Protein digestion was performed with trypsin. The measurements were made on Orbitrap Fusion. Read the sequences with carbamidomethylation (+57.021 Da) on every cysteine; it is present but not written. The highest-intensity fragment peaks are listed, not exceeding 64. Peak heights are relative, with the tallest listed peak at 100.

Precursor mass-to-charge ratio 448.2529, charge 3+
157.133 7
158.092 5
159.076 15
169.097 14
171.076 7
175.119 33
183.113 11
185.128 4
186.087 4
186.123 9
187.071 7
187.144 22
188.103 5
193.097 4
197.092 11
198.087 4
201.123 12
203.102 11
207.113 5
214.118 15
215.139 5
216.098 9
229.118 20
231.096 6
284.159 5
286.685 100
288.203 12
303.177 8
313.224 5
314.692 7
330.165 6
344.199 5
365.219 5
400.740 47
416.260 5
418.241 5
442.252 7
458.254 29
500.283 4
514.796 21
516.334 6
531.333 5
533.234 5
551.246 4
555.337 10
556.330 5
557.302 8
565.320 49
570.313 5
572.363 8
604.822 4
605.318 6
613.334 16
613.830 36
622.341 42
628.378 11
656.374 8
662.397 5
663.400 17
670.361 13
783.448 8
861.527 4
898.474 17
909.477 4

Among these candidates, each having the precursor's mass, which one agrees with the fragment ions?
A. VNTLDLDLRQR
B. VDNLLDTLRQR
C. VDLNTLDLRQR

A = VNTLDLDLRQR.

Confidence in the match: very high, 99%
Assignments: y1-NH3 158.09; y1 175.12; a2 186.12; int(TL-CO) 187.14; int(NT-CO) 188.10; b2-NH3 197.09; int(NT-H2O) 198.09; int(LD-CO) 201.12; b2 214.12; int(TL) 215.14; int(NT) 216.10; int(LD) 229.12; y4++ 286.69; y2 303.18; int(TLD) 330.17; y5++ 344.20; y6++ 400.74; p-H2O+++ 442.25; y7++ 458.25; y8++ 514.80; y4-NH3 555.34; y9++ 565.32; y4 572.36; y10-H2O++ 613.33; y10-NH3++ 613.83; y10++ 622.34; y5-NH3 670.36; y6-NH3 783.45; y7-NH3 898.47